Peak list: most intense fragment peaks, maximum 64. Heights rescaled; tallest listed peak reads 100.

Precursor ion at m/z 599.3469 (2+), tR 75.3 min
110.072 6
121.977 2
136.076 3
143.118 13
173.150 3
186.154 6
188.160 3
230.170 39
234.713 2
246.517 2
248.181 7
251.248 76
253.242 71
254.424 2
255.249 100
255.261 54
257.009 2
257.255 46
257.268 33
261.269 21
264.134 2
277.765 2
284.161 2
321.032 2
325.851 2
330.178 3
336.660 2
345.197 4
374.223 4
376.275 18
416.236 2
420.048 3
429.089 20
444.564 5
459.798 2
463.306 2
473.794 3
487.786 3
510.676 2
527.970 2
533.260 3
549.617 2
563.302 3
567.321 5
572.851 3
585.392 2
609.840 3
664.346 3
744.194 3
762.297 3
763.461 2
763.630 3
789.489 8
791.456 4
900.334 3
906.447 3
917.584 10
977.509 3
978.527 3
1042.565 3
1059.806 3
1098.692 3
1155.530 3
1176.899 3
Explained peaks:
376.28 → y1 +K(tmt)
345.20 → b1 +(tmt)-D
416.24 → b2 +A
563.30 → b3 +F
664.35 → b4 +T
230.17 → tag ion
Sequence: (tmt)-DAFTSAK(tmt) 0.90
PTMs: a TMT 6/10/11-plex tag on the N-terminus and a TMT 6/10/11-plex tag on K7
Precursor error: -1.2 ppm
Matched intensity: 10%
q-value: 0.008
Source protein: Poly [ADP-ribose] polymerase (A0A3Q2DKA8)
Protein positions: 24-30
Species: Cyprinodon variegatus
Observed mass: 1196.679 Da

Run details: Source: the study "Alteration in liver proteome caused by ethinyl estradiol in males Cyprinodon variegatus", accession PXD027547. Organism(s): Cyprinodon variegatus. Experimental condition: run type: fraction series; material: liver; sex: male; TMT mix: 5 ethinyl estradiol 100 ng/L pools and 5 solvent control (DMSO) pools; time: 7 days exposure. The peptides result from digestion with trypsin. MS instrument: LTQ Orbitrap Elite.